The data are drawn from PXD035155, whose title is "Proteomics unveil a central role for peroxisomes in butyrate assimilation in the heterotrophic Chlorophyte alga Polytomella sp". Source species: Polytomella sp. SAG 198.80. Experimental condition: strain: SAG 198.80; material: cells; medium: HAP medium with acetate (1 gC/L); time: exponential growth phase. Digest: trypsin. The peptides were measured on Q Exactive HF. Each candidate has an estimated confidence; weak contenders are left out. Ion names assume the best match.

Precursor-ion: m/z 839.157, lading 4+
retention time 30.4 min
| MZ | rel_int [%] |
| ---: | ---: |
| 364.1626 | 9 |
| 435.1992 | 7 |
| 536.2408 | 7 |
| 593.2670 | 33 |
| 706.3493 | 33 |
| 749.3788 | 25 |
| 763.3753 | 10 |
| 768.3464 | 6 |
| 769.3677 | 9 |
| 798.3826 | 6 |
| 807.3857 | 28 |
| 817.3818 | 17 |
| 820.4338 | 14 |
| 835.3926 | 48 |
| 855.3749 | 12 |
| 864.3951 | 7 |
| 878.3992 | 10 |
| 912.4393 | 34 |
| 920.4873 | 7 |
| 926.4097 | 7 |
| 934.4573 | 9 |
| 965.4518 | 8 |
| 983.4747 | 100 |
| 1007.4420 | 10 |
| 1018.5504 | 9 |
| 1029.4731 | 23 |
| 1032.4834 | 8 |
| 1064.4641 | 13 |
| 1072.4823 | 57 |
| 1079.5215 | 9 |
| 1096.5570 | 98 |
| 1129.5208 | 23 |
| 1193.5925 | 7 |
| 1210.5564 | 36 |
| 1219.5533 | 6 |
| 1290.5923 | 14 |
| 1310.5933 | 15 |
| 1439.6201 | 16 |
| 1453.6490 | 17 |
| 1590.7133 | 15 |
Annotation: y3 = 364.1626; y4 = 435.1992; y5 = 536.2408; y6 = 593.2670; y7 = 706.3493; b6 = 749.3788; b21 3+ = 769.3677; b22 3+ = 807.3857; y8-H2O = 817.3818; y8 = 835.3926; y16-H2O 2+ = 855.3749; y16 2+ = 864.3951; b7 = 912.4393; y9 = 934.4573; b8-H2O = 965.4518; b8 = 983.4747; y20 2+ = 1029.4731; y21-NH3 2+ = 1064.4641; b9-NH3 = 1079.5215; b9 = 1096.5570; y22 2+ = 1129.5208; b22 2+ = 1210.5564; y12 = 1219.5533; y13 = 1290.5923; y14 = 1453.6490; y15 = 1590.7133
Candidate: KSQIEYYALLSGSSVHHYAGNNVELGTAC[+57.0215]GK
Confidence: secure
PTMs: carbamidomethylation on C29
Calculated mass: 3352.6146 Da
Matched intensity: 78%
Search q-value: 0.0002
Protein match: Ribosomal protein eL8/eL30/eS12/Gadd45 domain-containing protein (PPAR00522_LOCUS7773, A0A7S0YE62)
Measured neutral mass: 3352.599 Da